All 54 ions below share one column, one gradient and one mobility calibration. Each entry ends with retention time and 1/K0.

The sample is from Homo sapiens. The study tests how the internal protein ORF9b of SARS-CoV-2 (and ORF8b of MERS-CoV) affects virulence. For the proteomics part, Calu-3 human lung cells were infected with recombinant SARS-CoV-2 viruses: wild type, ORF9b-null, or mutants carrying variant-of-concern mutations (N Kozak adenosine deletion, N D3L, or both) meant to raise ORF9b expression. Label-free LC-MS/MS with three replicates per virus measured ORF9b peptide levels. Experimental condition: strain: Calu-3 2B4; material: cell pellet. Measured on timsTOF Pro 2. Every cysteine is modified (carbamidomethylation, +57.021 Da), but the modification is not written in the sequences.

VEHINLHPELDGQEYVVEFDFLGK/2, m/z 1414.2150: 47.6 min, 1/K0 1.419
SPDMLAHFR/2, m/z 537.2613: 26.3 min, 1/K0 0.875
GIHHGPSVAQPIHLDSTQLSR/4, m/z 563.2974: 24.9 min, 1/K0 0.877
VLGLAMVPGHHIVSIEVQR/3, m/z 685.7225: 39.1 min, 1/K0 0.988
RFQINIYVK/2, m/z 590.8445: 31.9 min, 1/K0 0.926
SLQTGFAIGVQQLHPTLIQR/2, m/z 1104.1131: 42.9 min, 1/K0 1.369
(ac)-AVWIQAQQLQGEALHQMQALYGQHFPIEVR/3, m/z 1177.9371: 56.2 min, 1/K0 1.172
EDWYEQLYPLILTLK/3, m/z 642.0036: 56.7 min, 1/K0 0.892
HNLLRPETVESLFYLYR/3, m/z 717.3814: 46.0 min, 1/K0 0.940
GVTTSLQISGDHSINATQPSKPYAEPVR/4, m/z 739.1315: 31.2 min, 1/K0 0.995
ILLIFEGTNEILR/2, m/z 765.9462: 50.7 min, 1/K0 1.048
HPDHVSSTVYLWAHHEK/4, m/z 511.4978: 19.9 min, 1/K0 0.783
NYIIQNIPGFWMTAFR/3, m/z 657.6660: 55.0 min, 1/K0 0.924
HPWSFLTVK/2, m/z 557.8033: 35.2 min, 1/K0 0.902
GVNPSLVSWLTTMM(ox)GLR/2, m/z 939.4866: 53.9 min, 1/K0 1.159
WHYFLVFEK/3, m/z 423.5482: 41.8 min, 1/K0 0.794
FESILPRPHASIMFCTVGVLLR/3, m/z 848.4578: 48.2 min, 1/K0 1.037
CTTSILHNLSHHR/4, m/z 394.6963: 14.4 min, 1/K0 0.718
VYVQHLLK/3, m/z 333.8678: 20.7 min, 1/K0 0.710
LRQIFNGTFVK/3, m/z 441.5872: 30.7 min, 1/K0 0.819
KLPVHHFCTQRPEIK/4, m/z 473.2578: 15.7 min, 1/K0 0.812
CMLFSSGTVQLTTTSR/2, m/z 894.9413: 40.1 min, 1/K0 1.101
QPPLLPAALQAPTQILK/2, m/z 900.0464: 48.9 min, 1/K0 1.160
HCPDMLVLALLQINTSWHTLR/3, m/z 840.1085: 53.4 min, 1/K0 1.126
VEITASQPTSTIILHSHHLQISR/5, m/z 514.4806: 32.5 min, 1/K0 0.835
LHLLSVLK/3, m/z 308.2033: 32.9 min, 1/K0 0.724
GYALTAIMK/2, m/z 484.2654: 35.2 min, 1/K0 0.835
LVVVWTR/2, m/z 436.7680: 33.0 min, 1/K0 0.807
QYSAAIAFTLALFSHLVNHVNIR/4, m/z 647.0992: 56.6 min, 1/K0 0.920
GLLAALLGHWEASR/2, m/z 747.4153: 48.7 min, 1/K0 1.108
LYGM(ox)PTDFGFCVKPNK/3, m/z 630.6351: 36.4 min, 1/K0 0.893
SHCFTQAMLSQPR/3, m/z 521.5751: 23.8 min, 1/K0 0.804
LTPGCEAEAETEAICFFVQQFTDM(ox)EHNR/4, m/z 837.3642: 54.8 min, 1/K0 0.994
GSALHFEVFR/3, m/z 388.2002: 33.2 min, 1/K0 0.741
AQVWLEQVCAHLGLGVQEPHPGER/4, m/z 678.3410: 43.2 min, 1/K0 0.927
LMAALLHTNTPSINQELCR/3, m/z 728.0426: 38.9 min, 1/K0 0.931
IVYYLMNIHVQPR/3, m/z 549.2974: 39.6 min, 1/K0 0.886
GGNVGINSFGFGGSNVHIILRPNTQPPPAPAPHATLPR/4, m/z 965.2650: 40.6 min, 1/K0 1.103
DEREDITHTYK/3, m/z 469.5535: 14.3 min, 1/K0 0.762
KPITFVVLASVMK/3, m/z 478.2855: 44.2 min, 1/K0 0.804
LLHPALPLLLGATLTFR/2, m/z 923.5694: 52.7 min, 1/K0 1.214
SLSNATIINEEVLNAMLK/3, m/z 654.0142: 50.6 min, 1/K0 0.930
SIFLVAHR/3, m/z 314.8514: 23.9 min, 1/K0 0.687
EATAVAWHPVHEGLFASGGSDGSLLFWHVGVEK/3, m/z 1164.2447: 46.3 min, 1/K0 1.340
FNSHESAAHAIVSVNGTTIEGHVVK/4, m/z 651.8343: 28.2 min, 1/K0 0.958
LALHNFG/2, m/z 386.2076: 25.0 min, 1/K0 0.760
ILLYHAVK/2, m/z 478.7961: 21.2 min, 1/K0 0.866
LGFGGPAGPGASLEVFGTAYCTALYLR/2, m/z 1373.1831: 54.3 min, 1/K0 1.441
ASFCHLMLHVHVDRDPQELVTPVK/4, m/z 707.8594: 36.8 min, 1/K0 0.932
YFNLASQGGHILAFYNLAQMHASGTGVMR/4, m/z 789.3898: 47.1 min, 1/K0 1.046
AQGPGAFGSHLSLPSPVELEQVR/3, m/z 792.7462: 44.3 min, 1/K0 0.976
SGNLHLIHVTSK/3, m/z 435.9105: 16.5 min, 1/K0 0.762
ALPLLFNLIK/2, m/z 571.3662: 53.0 min, 1/K0 0.931
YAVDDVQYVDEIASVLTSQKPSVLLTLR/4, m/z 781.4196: 56.1 min, 1/K0 1.017